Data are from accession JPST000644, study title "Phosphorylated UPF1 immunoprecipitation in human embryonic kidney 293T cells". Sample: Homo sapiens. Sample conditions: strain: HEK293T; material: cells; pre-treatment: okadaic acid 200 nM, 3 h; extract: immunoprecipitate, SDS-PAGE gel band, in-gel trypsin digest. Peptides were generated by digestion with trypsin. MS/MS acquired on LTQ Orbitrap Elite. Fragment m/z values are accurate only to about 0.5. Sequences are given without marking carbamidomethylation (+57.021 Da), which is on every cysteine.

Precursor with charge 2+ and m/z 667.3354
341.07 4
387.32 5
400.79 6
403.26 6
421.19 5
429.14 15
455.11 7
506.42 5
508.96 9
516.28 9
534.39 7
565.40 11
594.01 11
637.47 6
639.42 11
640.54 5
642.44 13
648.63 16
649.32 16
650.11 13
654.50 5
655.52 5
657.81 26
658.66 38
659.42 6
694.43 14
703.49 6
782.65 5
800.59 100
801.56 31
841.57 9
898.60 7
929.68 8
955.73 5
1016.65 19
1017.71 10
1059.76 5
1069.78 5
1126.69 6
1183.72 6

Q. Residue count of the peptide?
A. Residue count: 12.

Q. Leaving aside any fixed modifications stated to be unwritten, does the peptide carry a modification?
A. None.

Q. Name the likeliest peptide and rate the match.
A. FGISEPGNQEKK
Confidence: almost certain, 99%

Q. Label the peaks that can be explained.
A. 400.79 is y7^2 | 506.42 is a5 | 508.96 is y9^2 | 516.28 is b5-H2O | 534.39 is b5 | 565.40 is y10^2 | 594.01 is y11^2 | 658.66 is precursor-H2O^2 | 703.49 is y6 | 782.65 is y7-H2O | 800.59 is y7 | 801.56 is y7 13C | 929.68 is y8 | 1016.65 is y9 | 1017.71 is y9 13C | 1059.76 is b10